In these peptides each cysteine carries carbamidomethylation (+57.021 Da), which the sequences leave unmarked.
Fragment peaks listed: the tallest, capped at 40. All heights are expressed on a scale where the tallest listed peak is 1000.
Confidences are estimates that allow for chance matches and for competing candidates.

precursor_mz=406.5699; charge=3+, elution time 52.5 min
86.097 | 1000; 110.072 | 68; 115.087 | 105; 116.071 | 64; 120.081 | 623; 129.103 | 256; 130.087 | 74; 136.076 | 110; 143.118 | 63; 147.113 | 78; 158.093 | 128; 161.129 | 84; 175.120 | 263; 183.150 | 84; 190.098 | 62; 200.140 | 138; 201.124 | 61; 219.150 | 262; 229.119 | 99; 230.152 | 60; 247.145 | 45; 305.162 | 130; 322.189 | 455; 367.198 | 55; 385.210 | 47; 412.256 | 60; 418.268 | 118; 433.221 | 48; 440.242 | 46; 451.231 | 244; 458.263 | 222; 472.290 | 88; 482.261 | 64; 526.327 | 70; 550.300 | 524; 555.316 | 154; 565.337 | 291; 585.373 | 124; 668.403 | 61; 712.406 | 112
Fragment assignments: 175.120 = y1; 322.189 = y2; 451.231 = y3; 550.300 = y4; 230.152 = b2; 458.263 = b4; 555.316 = b5; 668.403 = b6; 158.093 = y1-NH3; 305.162 = y2-NH3; 433.221 = y3-H2O; 201.124 = int LD-CO; 229.119 = int LD; 86.097 = Imm-L/I; 120.081 = Imm-F
Putative IDs:
#1 TKLDPIVEFR [99%]
Modified residues: none
Molecular formula: C56H92N14O16
Mass error: +5.2 ppm
Share of listed intensity explained: 61%
Backbone bonds with an ion: 7 of 9
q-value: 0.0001
Protein match: Hemerythrin-like domain-containing protein (KsCSTR_01370, Q1PV08)
Residues: 2-11
Taxon: Kuenenia stuttgartiensis
Measured neutral mass: 1216.688 Da
Order not shown by the fragments: T1-K2, L3-D4

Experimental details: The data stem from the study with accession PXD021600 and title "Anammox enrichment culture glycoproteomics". Species in the dataset: Candidatus Kuenenia stuttgartensis and Candidatus Brocadia sapporoensis. The study characterises the surface-layer protein glycosylation of anammox bacteria, mainly Ca. Kuenenia stuttgartiensis, using a new untargeted glycoproteomics approach that bins glycan masses from high-resolution shotgun proteomics data. Enrichment culture biomass and a gel-isolated putative surface-layer protein of Ca. Brocadia sapporoensis were analysed. Recorded for this sample: material: enrichment culture biomass. Proteolysis was carried out with trypsin. MS2 spectra: HCD, acquired on Q Exactive.